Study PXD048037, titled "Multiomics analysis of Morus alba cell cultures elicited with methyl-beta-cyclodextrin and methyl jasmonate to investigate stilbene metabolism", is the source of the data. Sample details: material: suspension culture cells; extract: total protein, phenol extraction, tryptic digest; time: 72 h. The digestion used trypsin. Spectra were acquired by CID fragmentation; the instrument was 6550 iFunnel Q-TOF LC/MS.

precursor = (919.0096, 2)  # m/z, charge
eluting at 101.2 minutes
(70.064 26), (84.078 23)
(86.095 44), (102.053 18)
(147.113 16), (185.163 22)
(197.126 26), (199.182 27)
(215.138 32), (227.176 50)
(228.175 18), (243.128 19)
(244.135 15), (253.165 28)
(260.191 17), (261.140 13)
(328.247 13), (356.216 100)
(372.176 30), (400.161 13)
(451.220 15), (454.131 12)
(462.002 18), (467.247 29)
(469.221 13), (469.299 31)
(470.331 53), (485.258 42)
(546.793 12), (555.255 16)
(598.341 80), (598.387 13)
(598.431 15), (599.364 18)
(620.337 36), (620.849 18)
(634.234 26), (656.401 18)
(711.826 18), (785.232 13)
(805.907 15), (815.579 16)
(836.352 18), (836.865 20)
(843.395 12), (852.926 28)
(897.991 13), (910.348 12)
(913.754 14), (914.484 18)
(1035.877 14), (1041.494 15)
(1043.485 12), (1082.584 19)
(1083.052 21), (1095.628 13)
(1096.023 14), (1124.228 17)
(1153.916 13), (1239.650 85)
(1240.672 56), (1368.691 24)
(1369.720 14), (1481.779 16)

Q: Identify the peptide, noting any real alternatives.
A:
1. LIELEPEDLEWPLLK	99%

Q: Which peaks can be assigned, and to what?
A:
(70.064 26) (immonium P), (84.078 23) (unknown)
(86.095 44) (immonium L/I), (102.053 18) (unknown)
(147.113 16) (y1+), (185.163 22) (unknown)
(197.126 26) (unknown), (199.182 27) (a2+)
(215.138 32) (unknown), (227.176 50) (b2+)
(228.175 18) (unknown), (243.128 19) (unknown)
(244.135 15) (unknown), (253.165 28) (unknown)
(260.191 17) (y2+), (261.140 13) (unknown)
(328.247 13) (unknown), (356.216 100) (b3+)
(372.176 30) (ELE internal), (400.161 13) (unknown)
(451.220 15) (unknown), (454.131 12) (unknown)
(462.002 18) (unknown), (467.247 29) (unknown)
(469.221 13) (unknown), (469.299 31) (b4+)
(470.331 53) (y4+), (485.258 42) (IELE internal)
(546.793 12) (unknown), (555.255 16) (unknown)
(598.341 80) (b5+), (598.387 13) (unknown)
(598.431 15) (unknown), (599.364 18) (unknown)
(620.337 36) (y10++), (620.849 18) (unknown)
(634.234 26) (unknown), (656.401 18) (y5+)
(711.826 18) (unknown), (785.232 13) (unknown)
(805.907 15) (y13++), (815.579 16) (unknown)
(836.352 18) (unknown), (836.865 20) (unknown)
(843.395 12) (unknown), (852.926 28) (unknown)
(897.991 13) (unknown), (910.348 12) (unknown)
(913.754 14) (unknown), (914.484 18) (unknown)
(1035.877 14) (unknown), (1041.494 15) (unknown)
(1043.485 12) (unknown), (1082.584 19) (unknown)
(1083.052 21) (unknown), (1095.628 13) (unknown)
(1096.023 14) (unknown), (1124.228 17) (unknown)
(1153.916 13) (unknown), (1239.650 85) (y10+)
(1240.672 56) (unknown), (1368.691 24) (y11+)
(1369.720 14) (unknown), (1481.779 16) (y12+)

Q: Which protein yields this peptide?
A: Uncharacterized protein (L484_008900, W9RSV6, Morus notabilis), residues 152 to 166; it is shared, with other genes numbering 1.

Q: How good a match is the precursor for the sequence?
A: Calculation gives m/z 919.0033, hence an error of +6.8 ppm.

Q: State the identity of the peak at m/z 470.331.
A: m/z 470.331 represents y4+, namely the last 4 residues (PLLK), charge 1+.

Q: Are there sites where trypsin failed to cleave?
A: Missed sites: 0.